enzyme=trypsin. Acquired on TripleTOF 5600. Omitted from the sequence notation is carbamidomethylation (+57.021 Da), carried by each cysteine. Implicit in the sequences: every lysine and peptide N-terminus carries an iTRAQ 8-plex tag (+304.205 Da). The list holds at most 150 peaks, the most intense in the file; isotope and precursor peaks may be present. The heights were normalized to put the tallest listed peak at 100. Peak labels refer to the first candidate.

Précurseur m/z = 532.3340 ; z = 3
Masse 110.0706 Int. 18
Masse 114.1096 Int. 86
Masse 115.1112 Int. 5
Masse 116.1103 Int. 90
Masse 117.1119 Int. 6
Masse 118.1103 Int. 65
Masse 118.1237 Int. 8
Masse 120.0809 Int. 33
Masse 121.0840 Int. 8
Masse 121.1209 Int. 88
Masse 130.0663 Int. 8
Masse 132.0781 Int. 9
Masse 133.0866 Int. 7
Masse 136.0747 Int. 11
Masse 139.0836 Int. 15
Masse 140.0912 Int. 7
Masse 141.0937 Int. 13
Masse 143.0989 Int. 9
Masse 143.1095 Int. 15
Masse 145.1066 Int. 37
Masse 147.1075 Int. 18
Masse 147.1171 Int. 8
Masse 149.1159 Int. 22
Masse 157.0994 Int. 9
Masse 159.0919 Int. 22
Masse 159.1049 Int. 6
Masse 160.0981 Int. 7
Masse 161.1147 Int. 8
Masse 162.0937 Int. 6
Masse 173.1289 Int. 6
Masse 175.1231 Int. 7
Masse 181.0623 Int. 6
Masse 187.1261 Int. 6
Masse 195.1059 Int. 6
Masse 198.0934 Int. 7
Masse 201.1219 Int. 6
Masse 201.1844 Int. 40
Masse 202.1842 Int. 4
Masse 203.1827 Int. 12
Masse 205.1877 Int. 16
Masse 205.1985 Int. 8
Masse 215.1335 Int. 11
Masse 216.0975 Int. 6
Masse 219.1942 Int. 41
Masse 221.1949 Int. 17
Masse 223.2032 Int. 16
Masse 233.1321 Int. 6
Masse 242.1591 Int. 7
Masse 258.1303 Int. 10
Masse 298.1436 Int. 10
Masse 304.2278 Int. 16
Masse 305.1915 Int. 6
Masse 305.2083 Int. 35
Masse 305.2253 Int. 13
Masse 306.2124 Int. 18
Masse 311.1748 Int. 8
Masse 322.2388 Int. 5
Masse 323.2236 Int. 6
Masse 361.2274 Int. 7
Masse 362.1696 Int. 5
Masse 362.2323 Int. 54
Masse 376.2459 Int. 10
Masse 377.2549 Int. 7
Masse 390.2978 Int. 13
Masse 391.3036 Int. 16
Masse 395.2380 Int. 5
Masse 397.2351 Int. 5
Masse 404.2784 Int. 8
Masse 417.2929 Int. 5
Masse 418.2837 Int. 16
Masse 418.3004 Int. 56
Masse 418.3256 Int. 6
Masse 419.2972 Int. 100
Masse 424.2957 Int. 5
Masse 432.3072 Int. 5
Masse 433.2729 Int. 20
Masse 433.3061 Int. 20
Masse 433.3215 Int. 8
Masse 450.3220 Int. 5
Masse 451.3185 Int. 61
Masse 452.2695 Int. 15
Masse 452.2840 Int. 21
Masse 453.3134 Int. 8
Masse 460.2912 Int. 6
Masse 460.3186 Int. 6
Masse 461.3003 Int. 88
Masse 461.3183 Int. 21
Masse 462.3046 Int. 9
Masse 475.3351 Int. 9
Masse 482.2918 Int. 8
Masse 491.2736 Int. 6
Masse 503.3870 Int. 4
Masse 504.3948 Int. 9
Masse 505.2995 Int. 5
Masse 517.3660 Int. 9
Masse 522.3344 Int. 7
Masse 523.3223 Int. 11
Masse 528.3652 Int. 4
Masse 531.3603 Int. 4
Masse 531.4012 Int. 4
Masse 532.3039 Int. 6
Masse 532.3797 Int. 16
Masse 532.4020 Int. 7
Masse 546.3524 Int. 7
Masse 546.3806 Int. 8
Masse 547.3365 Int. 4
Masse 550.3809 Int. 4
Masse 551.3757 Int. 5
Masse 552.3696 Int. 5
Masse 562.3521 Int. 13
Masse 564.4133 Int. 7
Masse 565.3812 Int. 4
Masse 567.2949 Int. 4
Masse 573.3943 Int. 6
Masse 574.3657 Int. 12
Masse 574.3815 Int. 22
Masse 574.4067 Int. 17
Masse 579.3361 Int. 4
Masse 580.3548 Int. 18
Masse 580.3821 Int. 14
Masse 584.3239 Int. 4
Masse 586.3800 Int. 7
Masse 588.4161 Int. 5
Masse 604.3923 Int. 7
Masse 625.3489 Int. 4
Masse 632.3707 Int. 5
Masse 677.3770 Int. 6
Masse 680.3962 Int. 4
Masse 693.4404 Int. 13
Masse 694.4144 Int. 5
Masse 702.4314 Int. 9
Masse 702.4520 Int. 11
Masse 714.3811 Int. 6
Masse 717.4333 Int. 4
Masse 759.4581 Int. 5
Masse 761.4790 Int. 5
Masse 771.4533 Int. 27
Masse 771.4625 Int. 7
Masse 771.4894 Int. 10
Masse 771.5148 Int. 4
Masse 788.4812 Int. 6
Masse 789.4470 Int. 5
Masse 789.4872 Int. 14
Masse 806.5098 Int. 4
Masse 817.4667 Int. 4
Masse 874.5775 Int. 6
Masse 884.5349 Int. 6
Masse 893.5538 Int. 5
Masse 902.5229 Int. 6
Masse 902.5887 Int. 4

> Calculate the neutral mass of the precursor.
1593.980 Da, i.e. (m/z − 1.00728) × 3.

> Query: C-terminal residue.
K = lysine.

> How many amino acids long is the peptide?
It contains 9 residues.

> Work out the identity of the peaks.
451.3185 = y1 +K, 580.3548 = y2 +E, 693.4404 = y3 +I, 806.5098 = y4 +L, 893.5538 = y5 +S, 362.2323 = b1 +G, 461.3003 = b2 +V, 574.3815 = b3 +L, 702.4520 = b4 +Q, 789.4872 = b5 +S, 562.3521 = y2-18, 771.4625 = b5-18, 884.5349 = b6-18, 433.3061 = a2, 546.3806 = a3, 761.4790 = a5, 114.1096 = reporter, 115.1112 = reporter, 116.1103 = reporter, 117.1119 = reporter, 118.1103 = reporter, 121.1209 = reporter, 462.3046 = b2 M+1

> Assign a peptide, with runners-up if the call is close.
GVLQSLIEK
P(correct): 0.99

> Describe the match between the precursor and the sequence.
Calculation gives m/z 532.3378, hence an error of -7.1 ppm.

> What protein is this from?
Strawberry notch homolog 1 (SBNO1, A0ABI7ZYY3), residues 659 to 667.

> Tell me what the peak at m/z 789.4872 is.
The ion at m/z 789.4872 is b5, corresponding to the first 5 residues (GVLQS), charge 1+.

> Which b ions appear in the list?
b1, b2, b3, b4 and b5.